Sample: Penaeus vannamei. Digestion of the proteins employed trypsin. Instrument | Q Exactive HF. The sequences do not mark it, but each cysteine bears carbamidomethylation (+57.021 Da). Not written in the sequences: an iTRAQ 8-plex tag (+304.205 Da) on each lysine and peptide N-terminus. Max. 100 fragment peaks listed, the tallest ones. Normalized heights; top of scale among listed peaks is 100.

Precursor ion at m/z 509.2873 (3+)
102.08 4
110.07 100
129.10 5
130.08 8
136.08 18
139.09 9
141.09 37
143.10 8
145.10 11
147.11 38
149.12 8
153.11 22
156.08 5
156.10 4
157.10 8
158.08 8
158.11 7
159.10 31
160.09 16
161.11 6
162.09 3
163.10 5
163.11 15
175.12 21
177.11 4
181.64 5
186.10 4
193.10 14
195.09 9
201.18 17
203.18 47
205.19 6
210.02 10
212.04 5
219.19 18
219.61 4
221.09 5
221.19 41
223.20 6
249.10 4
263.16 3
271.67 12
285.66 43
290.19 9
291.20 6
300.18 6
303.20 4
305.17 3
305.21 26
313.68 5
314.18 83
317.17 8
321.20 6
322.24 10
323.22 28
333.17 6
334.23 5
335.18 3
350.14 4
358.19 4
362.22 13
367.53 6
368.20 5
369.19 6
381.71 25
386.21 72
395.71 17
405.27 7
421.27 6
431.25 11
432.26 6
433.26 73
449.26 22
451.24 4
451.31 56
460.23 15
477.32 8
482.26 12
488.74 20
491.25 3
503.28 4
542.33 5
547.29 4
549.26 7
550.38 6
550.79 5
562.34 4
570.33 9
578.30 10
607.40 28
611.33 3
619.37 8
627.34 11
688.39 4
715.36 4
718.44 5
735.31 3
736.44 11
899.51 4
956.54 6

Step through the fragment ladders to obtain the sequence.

The uncharged mass of the precursor at m/z 509.2873 (3+) is 1524.840 Da.

y ions in order from the C-terminus, measured from water plus a proton (19.018):
y1 451.31: +432.29 = K(+304.21)
y2 550.38: +99.07 = V
y3 607.40: +57.02 = G
y4 736.44: +129.04 = E
y5 899.51: +163.07 = Y
Delta mass, final y ion to intact peptide (MH+): 626.34 = an unresolved gap

The b ions, taken from the N-terminus, build up from a proton (1.007):
b1 433.26: +432.25 = Q with the terminal +304.21
b2 570.33: +137.07 = H
b3 627.34: +57.01 = G

Result: QHGYEGVK, 1524.851 Da (calculated).

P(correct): 99%
Identified fragments:
110.07	imm(H)
314.18	b3²⁺
433.26	b1
451.31	y1
285.66	b2²⁺
607.40	y3
305.21	tag ion
488.74	b6²⁺
136.08	imm(Y)
395.71	b4²⁺
460.23	b5²⁺
627.34	b3
736.44	y4
570.33	b2
405.27	a1
550.38	y2
542.33	a2
718.44	y4-H2O
503.28	precursor-H2O³⁺
899.51	y5
547.29	y7²⁺
305.17	b3-H2O²⁺